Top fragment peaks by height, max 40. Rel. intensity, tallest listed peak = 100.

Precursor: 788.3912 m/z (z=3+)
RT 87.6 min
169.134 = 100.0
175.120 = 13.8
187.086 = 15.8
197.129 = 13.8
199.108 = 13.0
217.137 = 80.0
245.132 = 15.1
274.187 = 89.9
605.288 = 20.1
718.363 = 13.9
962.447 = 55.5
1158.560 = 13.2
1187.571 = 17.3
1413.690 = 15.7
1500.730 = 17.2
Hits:
#1 IMGDPVLHSPASPVDEITDDVR (confidence 0.90)
PTMs: none
Backbone bonds with an ion: 9 of 21
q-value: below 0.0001
Order not shown by the fragments: I1-M2, G3-H8, P10-S12, P13-V14, D15-E16, T18-D20
Fragment ions:
  169.134 internal PV-CO
  274.187 y2
  217.137 a2
  962.447 y8
  605.288 y5
  1187.571 b12-H2O
  1500.730 y14
  1413.690 y13
  245.132 b2
  718.363 y6
  197.129 internal PV
  175.120 y1
  1158.560 y10

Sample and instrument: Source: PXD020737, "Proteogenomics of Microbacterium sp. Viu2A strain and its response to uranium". organism=Microbacterium sp. Recorded for this sample: strain: Viu2A. Digestion of the proteins employed trypsin. Spectra from Q Exactive HF.